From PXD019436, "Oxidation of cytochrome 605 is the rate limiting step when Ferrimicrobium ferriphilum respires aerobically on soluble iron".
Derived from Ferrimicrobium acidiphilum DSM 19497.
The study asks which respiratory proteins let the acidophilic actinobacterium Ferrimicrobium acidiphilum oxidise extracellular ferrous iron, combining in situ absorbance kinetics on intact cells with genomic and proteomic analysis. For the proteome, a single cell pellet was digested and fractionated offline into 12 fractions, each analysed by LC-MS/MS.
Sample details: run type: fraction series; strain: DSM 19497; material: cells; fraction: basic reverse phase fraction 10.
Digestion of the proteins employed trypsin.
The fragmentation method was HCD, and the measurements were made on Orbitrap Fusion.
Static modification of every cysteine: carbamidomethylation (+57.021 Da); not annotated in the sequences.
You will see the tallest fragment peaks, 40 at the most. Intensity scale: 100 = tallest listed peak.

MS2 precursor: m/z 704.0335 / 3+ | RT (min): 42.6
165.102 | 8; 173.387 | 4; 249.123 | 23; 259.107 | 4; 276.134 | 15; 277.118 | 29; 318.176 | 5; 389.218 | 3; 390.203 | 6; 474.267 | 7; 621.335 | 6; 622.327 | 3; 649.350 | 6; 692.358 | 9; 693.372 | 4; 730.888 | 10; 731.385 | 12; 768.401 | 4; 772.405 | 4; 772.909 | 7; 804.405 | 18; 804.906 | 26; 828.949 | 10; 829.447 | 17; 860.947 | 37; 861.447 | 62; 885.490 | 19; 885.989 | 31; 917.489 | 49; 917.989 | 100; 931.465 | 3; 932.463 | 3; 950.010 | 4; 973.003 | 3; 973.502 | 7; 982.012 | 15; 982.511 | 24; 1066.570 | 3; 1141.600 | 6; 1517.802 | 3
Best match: FQ[Deamidated]ILM[Oxidation]YRPLYFFGVGNK, probable
PTMs: deamidation on Q2 and oxidation on M5
Elemental formula: C103H148N22O24S
Error: +1.4 ppm
Protein: Periplasmic oligopeptide-binding protein (oppA, A0A0D8FXN5)
Taxon: Ferrimicrobium acidiphilum
Measured neutral mass: 2109.079 Da
Matched peaks:
165.102 | 8 <?>; 173.387 | 4 <?>; 249.123 | 23 <a2+>; 259.107 | 4 <b2-H2O+>; 276.134 | 15 <?>; 277.118 | 29 <b2+>; 318.176 | 5 <y3+>; 389.218 | 3 <?>; 390.203 | 6 <b3+>; 474.267 | 7 <y5+>; 621.335 | 6 <y6+>; 622.327 | 3 <?>; 649.350 | 6 <y11++>; 692.358 | 9 <?>; 693.372 | 4 <?>; 730.888 | 10 <y12++>; 731.385 | 12 <y12++ 13C>; 768.401 | 4 <y7+>; 772.405 | 4 <y13-CH4SO++>; 772.909 | 7 <y13-CH4SO++ 13C>; 804.405 | 18 <y13++>; 804.906 | 26 <y13++ 13C>; 828.949 | 10 <y14-CH4SO++>; 829.447 | 17 <y14-CH4SO++ 13C>; 860.947 | 37 <y14++>; 861.447 | 62 <y14++ 13C>; 885.490 | 19 <y15-CH4SO++>; 885.989 | 31 <y15-CH4SO++ 13C>; 917.489 | 49 <y15++>; 917.989 | 100 <y15++ 13C>; 931.465 | 3 <y8+>; 932.463 | 3 <y8+ 13C>; 950.010 | 4 <y16-CH4SO++>; 973.003 | 3 <?>; 973.502 | 7 <?>; 982.012 | 15 <y16++>; 982.511 | 24 <y16++ 13C>; 1066.570 | 3 <?>; 1141.600 | 6 <y10+>; 1517.802 | 3 <?>